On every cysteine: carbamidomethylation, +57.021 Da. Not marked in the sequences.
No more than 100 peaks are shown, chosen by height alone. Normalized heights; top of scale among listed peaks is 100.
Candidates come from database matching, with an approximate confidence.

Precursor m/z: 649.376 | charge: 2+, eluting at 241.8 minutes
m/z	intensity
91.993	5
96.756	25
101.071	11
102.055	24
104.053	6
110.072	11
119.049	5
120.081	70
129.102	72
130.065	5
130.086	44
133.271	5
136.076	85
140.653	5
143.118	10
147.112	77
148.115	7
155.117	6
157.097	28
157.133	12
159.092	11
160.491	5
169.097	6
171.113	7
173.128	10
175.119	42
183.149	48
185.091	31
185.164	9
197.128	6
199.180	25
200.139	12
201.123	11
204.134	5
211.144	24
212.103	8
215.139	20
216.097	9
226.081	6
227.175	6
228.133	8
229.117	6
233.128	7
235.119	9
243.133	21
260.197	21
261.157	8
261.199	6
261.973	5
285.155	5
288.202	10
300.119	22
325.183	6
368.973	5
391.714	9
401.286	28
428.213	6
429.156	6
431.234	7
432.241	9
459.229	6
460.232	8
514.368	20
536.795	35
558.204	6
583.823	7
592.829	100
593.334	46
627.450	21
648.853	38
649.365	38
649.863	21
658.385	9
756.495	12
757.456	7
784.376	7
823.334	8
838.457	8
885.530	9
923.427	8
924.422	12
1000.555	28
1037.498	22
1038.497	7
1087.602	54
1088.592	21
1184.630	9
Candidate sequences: {"IPSDEELILLR": "90%"}
Matched intensity: 36% | Protein match: C2 domain-containing protein (TRIADDRAFT_60419, B3S861) | Neutral mass: 1296.737 Da | Order taken from the database: none
Assigned peaks: y1 (175.119); y2 (288.202); y3 (401.286); y4 (514.368); y5 (627.450); y6 (756.495); y7 (885.530); y8 (1000.555); y9 (1087.602); y10 (1184.630); y10^2 (592.829); b2 (211.144); b7 (784.376); y10-H2O^2 (583.823); a2 (183.149); prec^2 (649.365); int(PSD) (300.119); int(PSDEE) (558.204); immonium E (102.055); y10^2 13C (593.334); prec^2 13C (649.863)

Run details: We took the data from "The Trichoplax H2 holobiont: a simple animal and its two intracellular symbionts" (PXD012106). The biological source of the sample is Trichoplax sp. H2. The sample: material: whole animals. The enzyme used for digestion was trypsin. Instrument = Q Exactive; fragmentation = HCD.